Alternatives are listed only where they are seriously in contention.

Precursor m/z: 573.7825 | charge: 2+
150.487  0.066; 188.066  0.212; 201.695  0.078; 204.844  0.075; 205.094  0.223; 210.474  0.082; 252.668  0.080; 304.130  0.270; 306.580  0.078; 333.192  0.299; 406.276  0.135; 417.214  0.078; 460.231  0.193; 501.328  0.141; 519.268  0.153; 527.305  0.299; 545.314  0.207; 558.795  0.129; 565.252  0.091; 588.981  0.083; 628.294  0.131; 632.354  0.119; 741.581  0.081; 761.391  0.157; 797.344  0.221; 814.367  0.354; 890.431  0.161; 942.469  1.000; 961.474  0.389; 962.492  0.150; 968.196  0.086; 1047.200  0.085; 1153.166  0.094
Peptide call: NAAEELWKW (near certain, 99%)
Precursor mass error: -0.1 ppm; From protein: Centrosome-associated protein 350 (CEP350, Q5VT06); Location: 2929-2937; Taxon: Homo sapiens; Residues the ladder does not order: N1-A2
Peak identities: y1 at 205.094, y2 at 333.192, y3 at 519.268, b6 at 628.294, y4 at 632.354, y5 at 761.391, b7-NH3 at 797.344, b7 at 814.367, y6 at 890.431, b8 at 942.469, y7 at 961.474

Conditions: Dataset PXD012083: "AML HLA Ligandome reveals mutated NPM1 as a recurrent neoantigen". Derived from Homo sapiens. Experimental condition: material: peripheral blood mononuclear cells; clinical group: acute myeloid leukemia; extract: HLA-bound peptides (immunoprecipitation). The analysis was done without digesting the sample with a protease. Fragmentation was done with CID.